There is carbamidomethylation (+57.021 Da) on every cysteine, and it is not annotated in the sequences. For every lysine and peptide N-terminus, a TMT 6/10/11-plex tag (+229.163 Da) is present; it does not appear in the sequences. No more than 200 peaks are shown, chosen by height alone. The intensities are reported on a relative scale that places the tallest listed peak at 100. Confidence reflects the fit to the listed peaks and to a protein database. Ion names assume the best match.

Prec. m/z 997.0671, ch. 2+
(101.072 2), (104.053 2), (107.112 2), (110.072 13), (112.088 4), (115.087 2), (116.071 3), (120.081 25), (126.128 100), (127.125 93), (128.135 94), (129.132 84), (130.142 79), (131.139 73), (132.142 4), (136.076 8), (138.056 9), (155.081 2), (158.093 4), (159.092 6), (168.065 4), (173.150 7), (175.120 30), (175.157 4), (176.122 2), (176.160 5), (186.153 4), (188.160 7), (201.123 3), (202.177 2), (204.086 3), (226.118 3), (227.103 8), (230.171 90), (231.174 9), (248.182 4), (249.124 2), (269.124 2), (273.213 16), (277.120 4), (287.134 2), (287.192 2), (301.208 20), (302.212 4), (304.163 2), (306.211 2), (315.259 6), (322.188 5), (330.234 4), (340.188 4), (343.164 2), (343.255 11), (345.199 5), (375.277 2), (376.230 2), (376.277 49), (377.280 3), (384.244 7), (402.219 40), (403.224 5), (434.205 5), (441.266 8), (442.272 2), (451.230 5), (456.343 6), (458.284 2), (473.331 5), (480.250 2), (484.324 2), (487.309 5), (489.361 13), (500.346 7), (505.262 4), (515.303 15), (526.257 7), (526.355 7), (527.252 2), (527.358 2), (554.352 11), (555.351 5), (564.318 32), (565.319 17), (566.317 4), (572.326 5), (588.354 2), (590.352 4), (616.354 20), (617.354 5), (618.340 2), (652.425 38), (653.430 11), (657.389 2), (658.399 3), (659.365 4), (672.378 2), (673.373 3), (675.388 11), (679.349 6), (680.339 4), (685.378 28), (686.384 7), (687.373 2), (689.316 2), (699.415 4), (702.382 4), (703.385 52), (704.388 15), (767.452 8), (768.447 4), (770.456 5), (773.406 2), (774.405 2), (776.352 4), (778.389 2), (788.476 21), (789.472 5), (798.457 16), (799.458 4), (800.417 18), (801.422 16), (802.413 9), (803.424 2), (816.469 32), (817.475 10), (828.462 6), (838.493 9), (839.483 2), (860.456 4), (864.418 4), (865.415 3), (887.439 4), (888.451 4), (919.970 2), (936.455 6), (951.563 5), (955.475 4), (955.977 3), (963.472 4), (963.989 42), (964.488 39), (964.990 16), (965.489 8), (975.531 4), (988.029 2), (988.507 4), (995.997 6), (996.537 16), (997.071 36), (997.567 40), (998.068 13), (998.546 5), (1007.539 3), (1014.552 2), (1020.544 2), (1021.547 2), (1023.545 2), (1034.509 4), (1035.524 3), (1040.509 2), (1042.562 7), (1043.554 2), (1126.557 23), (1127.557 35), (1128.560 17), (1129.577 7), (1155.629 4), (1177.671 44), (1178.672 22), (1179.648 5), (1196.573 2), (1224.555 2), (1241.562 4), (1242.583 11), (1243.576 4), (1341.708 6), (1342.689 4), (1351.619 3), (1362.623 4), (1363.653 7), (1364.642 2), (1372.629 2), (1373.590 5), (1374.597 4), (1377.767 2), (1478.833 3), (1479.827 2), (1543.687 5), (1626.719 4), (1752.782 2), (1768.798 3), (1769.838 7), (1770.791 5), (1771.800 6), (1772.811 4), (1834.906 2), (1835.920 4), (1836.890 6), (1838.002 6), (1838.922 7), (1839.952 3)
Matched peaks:
* 126.128 = reporter ion
* 127.125 = reporter ion
* 128.135 = reporter ion
* 129.132 = reporter ion
* 130.142 = reporter ion
* 131.139 = reporter ion
* 132.142 = reporter ion M+1
* 136.076 = immonium Y
* 230.171 = tag ion
* 231.174 = tag ion M+1
* 287.192 = b1
* 340.188 = internal IPE
* 376.277 = y1
* 377.280 = y1 M+1
* 402.219 = b2
* 403.224 = b2 M+1
* 487.309 = a3
* 489.361 = y2
* 515.303 = b3
* 588.354 = a4
* 616.354 = b4
* 617.354 = b4 M+1
* 652.425 = y3
* 653.430 = y3 M+1
* 675.388 = a5
* 685.378 = b5-H2O
* 686.384 = b5-H2O M+1
* 689.316 = internal PELADY
* 703.385 = b5
* 704.388 = b5 M+1
* 767.452 = y4
* 788.476 = a6
* 789.472 = a6 M+1
* 798.457 = b6-H2O
* 799.458 = b6-H2O M+1
* 816.469 = b6
* 817.475 = b6 M+1
* 838.493 = y5
* 951.563 = y6
* 997.071 = prec^2+
* 997.567 = prec^2+ M+1
* 998.068 = prec^2+ M+2
* 1042.562 = b8
* 1177.671 = y8
* 1178.672 = y8 M+1
* 1341.708 = b11
* 1478.833 = y11
* 1479.827 = y11 M+1
Top candidate: GDITSIPELADYIK (99%)
Molecular formula: C85[13C]8H151N17[15N]2O28
Precursor error: +0.6 ppm
Intensity explained: 58%
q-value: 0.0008
Protein: Fermitin family homolog 2 (FERMT2, Q96AC1)
Location: 367-380
Measured neutral mass: 1992.120 Da
Cleavage: one end was not made by the enzyme
Residues the ladder does not order: P7-E8

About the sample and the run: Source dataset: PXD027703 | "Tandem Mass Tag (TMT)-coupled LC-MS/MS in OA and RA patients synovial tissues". organism=Homo sapiens. Recorded for this sample: run type: fraction series; material: synovial tissue; mixed groups: rheumatoid arthritis pools and osteoarthritis pools; extract: high pH reversed-phase peptide fraction. Proteins were digested with trypsin. Acquired on Q Exactive with HCD.